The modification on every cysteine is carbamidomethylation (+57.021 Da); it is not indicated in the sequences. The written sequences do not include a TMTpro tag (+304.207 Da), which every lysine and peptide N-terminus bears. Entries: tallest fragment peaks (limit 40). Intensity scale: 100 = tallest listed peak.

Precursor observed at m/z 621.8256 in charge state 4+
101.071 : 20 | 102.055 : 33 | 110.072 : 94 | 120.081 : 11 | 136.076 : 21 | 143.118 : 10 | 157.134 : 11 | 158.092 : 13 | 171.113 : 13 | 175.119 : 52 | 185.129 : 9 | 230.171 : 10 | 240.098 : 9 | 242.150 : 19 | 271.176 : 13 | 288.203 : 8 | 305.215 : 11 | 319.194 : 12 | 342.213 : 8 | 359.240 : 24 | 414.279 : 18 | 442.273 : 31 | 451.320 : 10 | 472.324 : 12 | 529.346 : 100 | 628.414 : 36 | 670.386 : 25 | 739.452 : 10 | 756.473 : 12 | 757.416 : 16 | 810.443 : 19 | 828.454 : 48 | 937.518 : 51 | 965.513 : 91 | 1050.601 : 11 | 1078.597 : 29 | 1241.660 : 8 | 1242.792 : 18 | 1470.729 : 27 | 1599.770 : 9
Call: HIDSAHLYNN(+0.98)EEQVGLAIR
Posterior probability: 0.65
Could also be: HIDSAHLYN(+0.98)NEEQVGLAIR (prob. 0.30)
Fragment annotation, taking the likeliest candidate:
101.071: immonium Q
102.055: immonium E
110.072: immonium H
136.076: immonium Y
143.118: GL-28 internal
157.134: LA-28 internal
158.092: y1-17
171.113: GL internal
175.119: y1
185.129: LA internal
242.150: GLA internal
271.176: y2-17
288.203: y2
305.215: tag ion
342.213: y3-17
359.240: y3
414.279: a1
442.273: b1
472.324: y4
529.346: y5
628.414: y6
670.386: b3
739.452: y7-17
756.473: y7
757.416: b4
810.443: b5-18
828.454: b5
937.518: a6
965.513: b6
1050.601: a7
1078.597: b7
1241.660: b8
1470.729: b10
1599.770: b11

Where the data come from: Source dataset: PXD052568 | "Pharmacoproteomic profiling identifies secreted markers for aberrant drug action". organism=Homo sapiens. Digest: trypsin.